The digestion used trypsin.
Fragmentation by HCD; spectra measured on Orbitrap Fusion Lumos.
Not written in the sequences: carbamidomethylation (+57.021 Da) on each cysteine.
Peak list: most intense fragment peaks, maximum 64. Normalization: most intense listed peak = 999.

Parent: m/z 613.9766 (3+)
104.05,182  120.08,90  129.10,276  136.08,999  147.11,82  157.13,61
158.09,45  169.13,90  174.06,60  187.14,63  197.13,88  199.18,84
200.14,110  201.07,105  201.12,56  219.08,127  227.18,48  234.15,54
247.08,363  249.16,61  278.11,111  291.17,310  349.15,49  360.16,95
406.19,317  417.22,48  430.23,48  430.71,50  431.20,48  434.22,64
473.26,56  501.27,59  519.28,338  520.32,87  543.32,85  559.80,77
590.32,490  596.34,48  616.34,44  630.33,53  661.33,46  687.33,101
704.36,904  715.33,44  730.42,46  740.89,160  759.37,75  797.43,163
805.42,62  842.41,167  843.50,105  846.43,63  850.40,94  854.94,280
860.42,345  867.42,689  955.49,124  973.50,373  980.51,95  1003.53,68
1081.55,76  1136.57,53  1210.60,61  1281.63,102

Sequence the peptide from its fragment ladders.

The precursor has m/z 613.9766 and charge 3+, which gives a neutral mass of 1838.908 Da.

The y ions, taken from the C-terminus, build up from water plus a proton (19.018):
y1 147.11: +128.09 = K
y2 234.15: +87.04 = S
y3 291.17: +57.02 = G
y4 406.19: +115.02 = D
y5 519.28: +113.09 = L/I
y6 590.32: +71.04 = A
y7 704.36: +114.04 = N
y8 867.42: +163.06 = Y
y9 980.51: +113.09 = L/I
y10 1081.55: +101.04 = T
y11 1210.60: +129.05 = E
y12 1281.63: +71.03 = A
Step from the final y ion to the whole peptide (MH+): 558.29 = an unresolved gap

b ions in order from the N-terminus, measured from a proton (1.007):
b2 247.08: +246.07 = perhaps D + M (order unknown)
b3 360.16: +113.08 = L/I
b4 431.20: +71.04 = A
b6 630.33: +199.13 = perhaps A + K (order unknown)
b7 759.37: +129.04 = E
b8 860.42: +101.05 = T
b9 973.50: +113.08 = L/I
b10 1136.57: +163.07 = Y

The complement of y 1281.63 lies 128.09 from b 431.20: K

Putting the steps together: [246.07 Da]LAKAETLYNALDGSK. This is not a full sequence. Any L could be I.

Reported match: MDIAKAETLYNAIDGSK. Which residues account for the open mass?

246.07 Da is MD, whose residues add up to 246.067.
Whole peptide: calculated 1838.908 Da, measured 1838.908.

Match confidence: very strong, 99%
Marked peaks:
104.05  Imm-M
129.10  y1-H2O
136.08  Imm-Y
147.11  y1
200.14  internal AK
219.08  a2
234.15  y2
247.08  b2
278.11  internal YN
291.17  y3
349.15  internal YNA
360.16  b3
406.19  y4
430.23  internal KAET
430.71  b8 2+
431.20  b4
434.22  y8 2+
501.27  y5-H2O
519.28  y5
590.32  y6
630.33  b6
661.33  b12 2+
687.33  y7-NH3
704.36  y7
740.89  y14 2+
759.37  b7
797.43  y15 2+
842.41  b8-H2O
846.43  y16-NH3 2+
850.40  y8-NH3
854.94  y16 2+
860.42  b8
867.42  y8
955.49  b9-H2O
973.50  b9
980.51  y9
1081.55  y10
1136.57  b10
1210.60  y11
1281.63  y12